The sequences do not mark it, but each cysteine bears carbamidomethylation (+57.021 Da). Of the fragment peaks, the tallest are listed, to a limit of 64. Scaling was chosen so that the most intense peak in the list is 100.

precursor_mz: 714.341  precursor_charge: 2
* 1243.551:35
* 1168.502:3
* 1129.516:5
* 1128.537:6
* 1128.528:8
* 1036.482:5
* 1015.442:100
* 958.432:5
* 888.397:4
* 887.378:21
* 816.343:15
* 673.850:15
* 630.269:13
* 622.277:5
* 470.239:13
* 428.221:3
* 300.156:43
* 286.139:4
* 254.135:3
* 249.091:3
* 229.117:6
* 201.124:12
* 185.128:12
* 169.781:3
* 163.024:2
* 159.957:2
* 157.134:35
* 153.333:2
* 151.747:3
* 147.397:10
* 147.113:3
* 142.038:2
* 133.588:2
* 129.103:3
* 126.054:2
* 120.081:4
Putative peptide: AIDIGAAWCHGEK 99%
Modifications: only the fixed ones
Matched intensity: 81%
Cleavages seen: 8 of 12
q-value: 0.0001
Protein match: Peroxisomal N(1)-acetyl-spermine/spermidine oxidase-like (LOC113493827, A0A7E5VH54)
Residues: 49-61
Species: Trichoplusia ni
Residues the ladder does not order: A1-I2, G5-A6, H10-E12
Interpreted peaks: 147.113 -> y1, 470.239 -> y4, 630.269 -> y5, 816.343 -> y6, 887.378 -> y7, 1015.442 -> y9, 1128.528 -> y10, 1243.551 -> y11, 622.277 -> y11++, 185.128 -> b2, 300.156 -> b3, 958.432 -> b9, 129.103 -> y1-H2O, 157.134 -> a2, 201.124 -> int ID-CO, 229.117 -> int ID, 286.139 -> int DIG

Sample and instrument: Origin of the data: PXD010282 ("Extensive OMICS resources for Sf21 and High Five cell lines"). Species in the dataset: Spodoptera frugiperda and Trichoplusia ni. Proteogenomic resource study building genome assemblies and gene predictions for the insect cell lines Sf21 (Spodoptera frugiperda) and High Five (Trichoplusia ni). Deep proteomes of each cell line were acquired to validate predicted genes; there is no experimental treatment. Sample details: strain: High Five; material: cells; extract: tryptic peptides, high pH reversed-phase prefractionated; method: MaxQuant Andromeda peak list, HCD FTMS. Proteolysis was carried out with trypsin. These are deconvoluted peaks, so an ion of higher charge, the precursor included, can appear at its 1+ m/z.